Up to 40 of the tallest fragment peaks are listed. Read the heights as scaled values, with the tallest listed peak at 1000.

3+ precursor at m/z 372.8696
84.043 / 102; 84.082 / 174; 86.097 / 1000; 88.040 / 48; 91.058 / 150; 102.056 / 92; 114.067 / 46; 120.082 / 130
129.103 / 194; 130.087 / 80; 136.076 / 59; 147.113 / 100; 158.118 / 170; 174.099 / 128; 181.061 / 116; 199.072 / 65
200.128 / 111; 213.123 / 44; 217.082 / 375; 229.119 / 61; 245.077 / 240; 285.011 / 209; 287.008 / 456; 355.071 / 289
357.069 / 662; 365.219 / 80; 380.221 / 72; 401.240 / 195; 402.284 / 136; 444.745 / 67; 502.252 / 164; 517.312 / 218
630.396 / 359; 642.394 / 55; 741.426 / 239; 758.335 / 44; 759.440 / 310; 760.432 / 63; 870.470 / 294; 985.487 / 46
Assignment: LDEELDRVK (99%)
Modified residues: none
Calculated monoisotopic mass: 1115.5823 Da
Precursor mass error: +4.2 ppm
Bond coverage: 6 of 8
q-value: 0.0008
Order not shown by the fragments: L1-D2, R7-V8
Identified fragments:
84.043,imm E-H2O
84.082,imm K-NH3
86.097,imm L/I
88.040,imm D
102.056,imm E
129.103,y1-H2O
130.087,y1-NH3
147.113,y1
217.082,int DE-CO
229.119,b2
245.077,int DE
380.221,y6 2+
402.284,y3
444.745,y7 2+
517.312,y4
630.396,y5
741.426,y6-H2O
759.440,y6
870.470,y7-H2O

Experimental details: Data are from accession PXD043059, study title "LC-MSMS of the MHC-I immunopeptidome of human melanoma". The sample under study is from Homo sapiens. Digestion: none; peptides measured without protease treatment. Spectra from orbitrap.